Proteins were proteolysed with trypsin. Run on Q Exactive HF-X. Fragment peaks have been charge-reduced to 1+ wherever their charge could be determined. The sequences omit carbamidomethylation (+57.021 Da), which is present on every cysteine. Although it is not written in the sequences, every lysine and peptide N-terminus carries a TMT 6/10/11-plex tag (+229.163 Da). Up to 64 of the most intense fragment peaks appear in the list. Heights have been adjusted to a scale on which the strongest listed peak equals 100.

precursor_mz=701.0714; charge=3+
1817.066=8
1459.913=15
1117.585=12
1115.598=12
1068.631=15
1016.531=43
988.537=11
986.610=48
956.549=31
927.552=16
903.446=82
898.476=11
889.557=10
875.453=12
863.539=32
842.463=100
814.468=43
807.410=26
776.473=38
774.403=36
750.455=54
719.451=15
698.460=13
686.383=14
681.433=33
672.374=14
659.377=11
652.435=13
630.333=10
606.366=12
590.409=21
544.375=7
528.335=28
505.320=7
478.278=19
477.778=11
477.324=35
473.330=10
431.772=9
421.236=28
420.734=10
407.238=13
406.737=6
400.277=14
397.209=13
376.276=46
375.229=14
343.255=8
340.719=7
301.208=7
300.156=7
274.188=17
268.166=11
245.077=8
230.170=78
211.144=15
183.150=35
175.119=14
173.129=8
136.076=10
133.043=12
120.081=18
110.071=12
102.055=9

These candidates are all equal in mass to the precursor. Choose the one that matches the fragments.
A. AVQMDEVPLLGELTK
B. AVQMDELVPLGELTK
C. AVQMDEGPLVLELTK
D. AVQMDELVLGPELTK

Answer: B (AVQMDELVPLGELTK).

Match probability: 0.99
Matched peaks: immonium E at 102.055, int(PL-CO) at 183.150, int(PL) at 211.144, whole tag at 230.170, int(DE) at 245.077, int(PLG) at 268.166, int(LGE) at 300.156, b1 at 301.208, y1 at 376.276, int(PLGE) at 397.209, b2 at 400.277, y2 at 477.324, b3 at 528.335, y3 at 590.409, b4 at 659.377, y4 at 719.451, b5 at 774.403, y5 at 776.473, y13-H2O++ at 842.463, a6 at 875.453, y6 at 889.557, b6 at 903.446, y7 at 986.610, a7 at 988.537, b7 at 1016.531, b8 at 1115.598